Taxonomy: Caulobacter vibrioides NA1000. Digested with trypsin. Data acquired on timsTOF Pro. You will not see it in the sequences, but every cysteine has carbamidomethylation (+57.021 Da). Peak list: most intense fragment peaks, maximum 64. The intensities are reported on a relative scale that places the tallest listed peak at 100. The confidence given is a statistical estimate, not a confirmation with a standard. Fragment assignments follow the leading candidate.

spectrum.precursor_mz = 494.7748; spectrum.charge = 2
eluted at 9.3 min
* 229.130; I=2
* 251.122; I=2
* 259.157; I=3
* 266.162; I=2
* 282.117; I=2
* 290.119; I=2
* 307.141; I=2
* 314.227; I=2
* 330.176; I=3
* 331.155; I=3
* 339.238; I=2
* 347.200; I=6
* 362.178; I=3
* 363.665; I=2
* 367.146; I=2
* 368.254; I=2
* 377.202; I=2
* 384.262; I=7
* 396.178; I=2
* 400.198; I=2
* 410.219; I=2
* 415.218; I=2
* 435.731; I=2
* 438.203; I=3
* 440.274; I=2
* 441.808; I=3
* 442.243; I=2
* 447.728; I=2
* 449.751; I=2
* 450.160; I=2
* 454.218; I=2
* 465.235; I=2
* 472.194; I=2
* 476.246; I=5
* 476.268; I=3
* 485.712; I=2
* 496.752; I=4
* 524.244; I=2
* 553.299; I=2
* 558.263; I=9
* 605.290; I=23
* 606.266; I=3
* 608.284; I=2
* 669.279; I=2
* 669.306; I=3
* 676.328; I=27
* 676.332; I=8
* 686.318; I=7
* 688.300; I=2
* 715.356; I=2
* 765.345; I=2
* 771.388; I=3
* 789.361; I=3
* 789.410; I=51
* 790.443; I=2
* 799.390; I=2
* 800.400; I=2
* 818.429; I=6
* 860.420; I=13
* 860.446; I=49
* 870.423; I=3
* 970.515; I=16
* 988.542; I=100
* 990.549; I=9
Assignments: {"347.200": "y(3)", "476.246": "y(4)", "605.290": "y(5)", "676.328": "y(6)", "789.410": "y(7)", "860.446": "y(8)", "384.262": "b(4)", "229.130": "y(2)-NH3", "330.176": "y(3)-NH3", "988.542": "precursor"}
Rank 1: KALAEETAR
Reliability: near certain, 99%
Calculated monoisotopic mass: 987.5349 Da
Matched intensity: 61%
Backbone bonds with an ion: 6 of 8
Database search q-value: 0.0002
Protein match: Polar localization protein TipN (tipN, A0A0H3C899)
Location: 265-273
Measured neutral mass: 987.535 Da
Residues the ladder does not order: T7-R9